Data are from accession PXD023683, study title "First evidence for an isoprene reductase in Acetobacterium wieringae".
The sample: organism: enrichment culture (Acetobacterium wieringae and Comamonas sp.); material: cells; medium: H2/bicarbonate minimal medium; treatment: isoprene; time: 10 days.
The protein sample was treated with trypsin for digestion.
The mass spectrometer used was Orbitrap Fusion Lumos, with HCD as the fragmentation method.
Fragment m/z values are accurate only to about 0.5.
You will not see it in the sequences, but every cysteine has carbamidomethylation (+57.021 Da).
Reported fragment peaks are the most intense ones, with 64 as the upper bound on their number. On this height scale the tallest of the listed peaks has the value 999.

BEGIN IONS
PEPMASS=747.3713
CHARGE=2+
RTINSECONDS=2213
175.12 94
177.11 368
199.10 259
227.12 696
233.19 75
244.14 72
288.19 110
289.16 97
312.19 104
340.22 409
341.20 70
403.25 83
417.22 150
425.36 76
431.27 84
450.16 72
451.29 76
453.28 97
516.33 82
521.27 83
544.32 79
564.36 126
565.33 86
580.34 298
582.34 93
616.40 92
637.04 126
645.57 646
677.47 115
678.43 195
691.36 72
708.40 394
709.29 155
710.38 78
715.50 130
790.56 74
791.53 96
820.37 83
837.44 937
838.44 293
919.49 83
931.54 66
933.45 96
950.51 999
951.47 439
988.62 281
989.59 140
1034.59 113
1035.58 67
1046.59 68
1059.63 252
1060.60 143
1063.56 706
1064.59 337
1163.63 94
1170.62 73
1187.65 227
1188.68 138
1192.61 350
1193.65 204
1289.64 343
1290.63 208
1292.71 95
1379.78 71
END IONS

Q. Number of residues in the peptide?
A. 12 amino acid residues.

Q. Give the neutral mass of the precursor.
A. The neutral mass is 1492.728 Da, from (m/z − 1.00728) × 2.

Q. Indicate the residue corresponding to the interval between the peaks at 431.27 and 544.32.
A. Gap of 113.05 observed, consistent with residue mass 113.08 for leucine or isoleucine (L/I).

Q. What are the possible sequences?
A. GFPEILEQYQNR
Match confidence: secure
Other possibilities: none found

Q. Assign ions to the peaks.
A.
175.12 y1
177.11 a2
289.16 y2
403.25 a4
417.22 y3
431.27 b4
516.33 a5
544.32 b5
580.34 y4
645.57 y10(2+)
691.36 y5-NH3
708.40 y5
709.29 y5 iso1
820.37 y6-NH3
837.44 y6
838.44 y6 iso1
933.45 y7-NH3
950.51 y7
951.47 y7 iso1
1046.59 y8-NH3
1059.63 b9-H2O
1060.60 b9-H2O iso1
1063.56 y8
1064.59 y8 iso1
1187.65 b10-H2O
1188.68 b10-H2O iso1
1192.61 y9
1193.65 y9 iso1
1289.64 y10
1290.63 y10 iso1

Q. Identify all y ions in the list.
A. y1, y2, y3, y4, y5, y6, y7, y8, y9 and y10.

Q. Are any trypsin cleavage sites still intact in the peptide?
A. No.

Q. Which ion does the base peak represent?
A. m/z 950.51 is due to y7, that is, the last 7 residues (LEQYQNR), charge 1+.